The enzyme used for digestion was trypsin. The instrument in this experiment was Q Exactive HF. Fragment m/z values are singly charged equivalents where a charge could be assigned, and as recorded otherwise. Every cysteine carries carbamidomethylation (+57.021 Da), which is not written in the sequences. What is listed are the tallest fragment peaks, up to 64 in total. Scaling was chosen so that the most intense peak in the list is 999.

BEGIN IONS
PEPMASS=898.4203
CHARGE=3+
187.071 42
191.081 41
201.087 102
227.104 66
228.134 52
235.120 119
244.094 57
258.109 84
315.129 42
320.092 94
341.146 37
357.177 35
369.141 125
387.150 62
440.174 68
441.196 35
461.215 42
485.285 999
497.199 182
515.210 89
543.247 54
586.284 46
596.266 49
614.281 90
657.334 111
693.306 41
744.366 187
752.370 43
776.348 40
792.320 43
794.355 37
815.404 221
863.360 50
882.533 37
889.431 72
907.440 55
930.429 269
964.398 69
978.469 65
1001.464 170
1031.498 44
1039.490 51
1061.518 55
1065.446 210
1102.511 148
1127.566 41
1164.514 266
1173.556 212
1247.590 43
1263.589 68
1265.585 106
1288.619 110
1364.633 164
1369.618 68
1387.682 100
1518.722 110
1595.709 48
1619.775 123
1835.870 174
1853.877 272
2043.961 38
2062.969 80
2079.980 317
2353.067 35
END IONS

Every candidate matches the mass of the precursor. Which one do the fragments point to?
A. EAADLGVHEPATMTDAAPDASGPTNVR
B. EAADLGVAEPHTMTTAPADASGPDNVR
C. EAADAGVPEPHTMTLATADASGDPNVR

The answer is C, EAADAGVPEPHTMTLATADASGDPNVR. b and y ions matched to peaks: 2 for A, 8 for B and 17 for C.

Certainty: high
Ions assigned:
- 485.285: y4
- 2079.980: y20
- 1853.877: y18
- 930.429: y9
- 815.404: y8
- 1173.556: y12
- 744.366: y7
- 497.199: b6-H2O
- 1835.870: y18-H2O
- 1001.464: y10
- 1102.511: y11
- 369.141: b4-H2O
- 1619.775: y16
- 235.120: internal PH
- 657.334: y6
- 1518.722: y15
- 201.087: b2
- 1387.682: y14
- 614.281: b7
- 515.210: b6
- 258.109: internal AAD
- 2062.969: y20-NH3
- 440.174: b5-H2O
- 227.104: internal PE
- 387.150: b4
- 244.094: internal DAG
- 543.247: y11-NH3++
- 228.134: internal AGV
- 596.266: b7-H2O
- 586.284: a7
- 1031.498: y20-H2O++
- 461.215: internal PEPH
- 315.129: internal ADAG
- 187.071: internal AD
- 693.306: internal PEPHTM